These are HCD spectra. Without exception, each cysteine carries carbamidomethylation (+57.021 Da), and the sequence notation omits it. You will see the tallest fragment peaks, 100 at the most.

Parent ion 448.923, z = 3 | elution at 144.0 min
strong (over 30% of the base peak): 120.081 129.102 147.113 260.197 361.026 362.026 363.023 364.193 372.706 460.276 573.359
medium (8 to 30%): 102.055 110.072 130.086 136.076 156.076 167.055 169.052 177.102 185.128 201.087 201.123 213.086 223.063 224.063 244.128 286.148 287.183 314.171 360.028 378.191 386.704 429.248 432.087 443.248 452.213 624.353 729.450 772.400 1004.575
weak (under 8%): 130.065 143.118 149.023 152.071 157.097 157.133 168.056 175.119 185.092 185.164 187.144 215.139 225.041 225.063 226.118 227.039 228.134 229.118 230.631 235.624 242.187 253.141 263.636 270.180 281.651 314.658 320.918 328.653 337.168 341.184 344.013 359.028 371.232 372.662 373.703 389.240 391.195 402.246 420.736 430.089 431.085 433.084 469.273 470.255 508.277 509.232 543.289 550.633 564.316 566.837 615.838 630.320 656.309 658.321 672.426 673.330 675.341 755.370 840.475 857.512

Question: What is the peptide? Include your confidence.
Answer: {"PDKFQGVIAELK": 0.99}

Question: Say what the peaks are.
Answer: y1 (147.113), y2 (260.197), y3 (389.240), y4 (460.276), y5 (573.359), y5 2+ (287.183), y6 (672.426), y7 (729.450), y8 (857.512), y9 (1004.575), y10 2+ (566.837), y11 2+ (624.353), b2 (213.086), b3 (341.184), b6 (673.330), b6 2+ (337.168), b7 (772.400), b7 2+ (386.704), b8 2+ (443.248), b10 2+ (543.289), y1-H2O (129.102), y1-NH3 (130.086), y2-H2O (242.187), y3-H2O (371.232), y8-NH3 (840.475), y11-NH3 2+ (615.838), b4-H2O 2+ (235.624), b6-NH3 (656.309), b6-NH3 2+ (328.653), b7-NH3 (755.370), b7-NH3 2+ (378.191), b9-NH3 2+ (470.255), a2 (185.092), int(GV) (157.097), int(IA-CO) (157.133), int(IA) (185.128), int(AE) (201.087), int(DK) (244.128), int(GVI) (270.180), int(IAE) (314.171), int(DKF) (391.195), E immonium (102.055), F immonium (120.081)

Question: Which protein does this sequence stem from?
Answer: Collagen alpha-1(XVIII) chain (COL18A1, P39060), residues 628 to 639.

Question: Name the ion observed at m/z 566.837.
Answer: The signal at m/z 566.837 corresponds to y10 2+, namely the last 10 residues (KFQGVIAELK), charge 2+.

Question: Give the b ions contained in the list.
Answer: b2, b3, b6, b7, b8 and b10.

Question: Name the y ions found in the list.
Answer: y1, y2, y3, y4, y5, y6, y7, y8, y9, y10 and y11.